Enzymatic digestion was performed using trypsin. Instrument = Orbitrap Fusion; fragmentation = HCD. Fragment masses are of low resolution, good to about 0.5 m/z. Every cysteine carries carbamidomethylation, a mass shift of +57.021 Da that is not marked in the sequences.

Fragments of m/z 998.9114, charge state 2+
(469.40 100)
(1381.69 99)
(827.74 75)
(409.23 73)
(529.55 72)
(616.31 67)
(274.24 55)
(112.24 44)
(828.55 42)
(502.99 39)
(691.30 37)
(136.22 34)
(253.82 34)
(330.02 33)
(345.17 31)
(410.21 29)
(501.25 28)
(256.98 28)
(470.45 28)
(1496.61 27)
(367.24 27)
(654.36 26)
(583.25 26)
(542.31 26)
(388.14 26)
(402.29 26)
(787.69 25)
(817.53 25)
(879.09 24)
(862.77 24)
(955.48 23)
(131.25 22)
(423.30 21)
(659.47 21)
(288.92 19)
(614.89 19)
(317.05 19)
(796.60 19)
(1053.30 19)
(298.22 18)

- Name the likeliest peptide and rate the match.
  LCAGVDPNSQDADACM(ox)TR
Assignment confidence: almost certain
Could also be: none

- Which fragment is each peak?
  1381.69 → y12
616.31 → b6
274.24 → b2
691.30 → y12^2
345.17 → b3
501.25 → b5
1496.61 → y13
654.36 → y5
583.25 → y4
542.31 → y9^2
402.29 → b4
862.77 → y16^2
955.48 → y8
423.30 → y3
317.05 → a3

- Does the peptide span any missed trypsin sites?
  No.

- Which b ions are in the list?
  b2, b3, b4, b5 and b6.

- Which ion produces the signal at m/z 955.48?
  At m/z 955.48 the ion is y8, which denotes the last 8 residues (DADACMTR), charge 1+.